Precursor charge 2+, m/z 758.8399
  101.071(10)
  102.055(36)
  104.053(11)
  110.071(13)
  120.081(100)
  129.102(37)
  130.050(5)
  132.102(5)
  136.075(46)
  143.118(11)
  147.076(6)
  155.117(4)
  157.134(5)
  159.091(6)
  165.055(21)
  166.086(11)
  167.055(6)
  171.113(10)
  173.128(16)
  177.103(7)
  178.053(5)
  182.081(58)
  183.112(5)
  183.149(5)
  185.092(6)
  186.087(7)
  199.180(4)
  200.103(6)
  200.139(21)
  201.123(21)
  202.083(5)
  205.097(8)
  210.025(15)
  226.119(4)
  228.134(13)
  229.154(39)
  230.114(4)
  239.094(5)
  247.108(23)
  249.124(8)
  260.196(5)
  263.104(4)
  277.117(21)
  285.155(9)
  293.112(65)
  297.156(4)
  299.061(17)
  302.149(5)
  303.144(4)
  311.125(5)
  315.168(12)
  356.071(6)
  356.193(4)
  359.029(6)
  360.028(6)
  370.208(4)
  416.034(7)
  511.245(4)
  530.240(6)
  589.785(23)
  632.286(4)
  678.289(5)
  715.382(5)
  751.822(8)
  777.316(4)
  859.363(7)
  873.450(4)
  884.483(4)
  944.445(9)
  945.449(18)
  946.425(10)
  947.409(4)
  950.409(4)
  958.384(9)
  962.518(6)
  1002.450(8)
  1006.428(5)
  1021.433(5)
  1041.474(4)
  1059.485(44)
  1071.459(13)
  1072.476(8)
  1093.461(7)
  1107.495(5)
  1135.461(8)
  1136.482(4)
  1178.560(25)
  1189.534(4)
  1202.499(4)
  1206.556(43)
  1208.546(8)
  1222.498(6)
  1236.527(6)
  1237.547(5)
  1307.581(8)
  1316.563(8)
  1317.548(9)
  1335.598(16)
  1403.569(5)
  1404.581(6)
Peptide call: LSNMLRDDGGFEY
Reliability: very strong, 99%
Mods: none
Elemental formula: C65H97N17O23S
Calculated mass: 1515.6664 Da
Mass error: -0.8 ppm
Share of listed intensity explained: 53%
Bond coverage: 11 of 12
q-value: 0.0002
Observed mass: 1515.665 Da
Residues the ladder does not order: none
Fragment ions: 182.081 [y1], 311.125 [y2], 958.384 [y8], 1071.459 [y9], 1202.499 [y10], 1316.563 [y11], 1403.569 [y12], 201.123 [b2], 315.168 [b3], 715.382 [b6], 945.449 [b8], 1002.450 [b9], 1059.485 [b10], 530.240 [b10(2+)], 1206.556 [b11], 1335.598 [b12], 293.112 [y2-18], 183.112 [b2-18], 297.156 [b3-18], 1041.474 [b10-18], 1189.534 [b11-17], 173.128 [a2], 1178.560 [a11], 177.103 [int. GF-28], 202.083 [int. SN], 205.097 [int. GF], 249.124 [int. FE-28], 277.117 [int. FE], 102.055 [imm E], 104.053 [imm M], 120.081 [imm F], 136.075 [imm Y], 1404.581 [y12 M+1]

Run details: Sample from Homo sapiens. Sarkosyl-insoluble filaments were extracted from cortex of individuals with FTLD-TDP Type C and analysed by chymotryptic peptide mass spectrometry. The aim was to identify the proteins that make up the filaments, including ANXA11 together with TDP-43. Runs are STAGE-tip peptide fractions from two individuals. Sample conditions: material: prefrontal cortex, sarkosyl-insoluble filament extract; clinical group: FTLD-TDP type C; extract: sarkosyl-insoluble, chymotrypsin digest; fraction: 2. Digestion protease: chymotrypsin. Precursors were fragmented using HCD; instrument: Q Exactive Plus.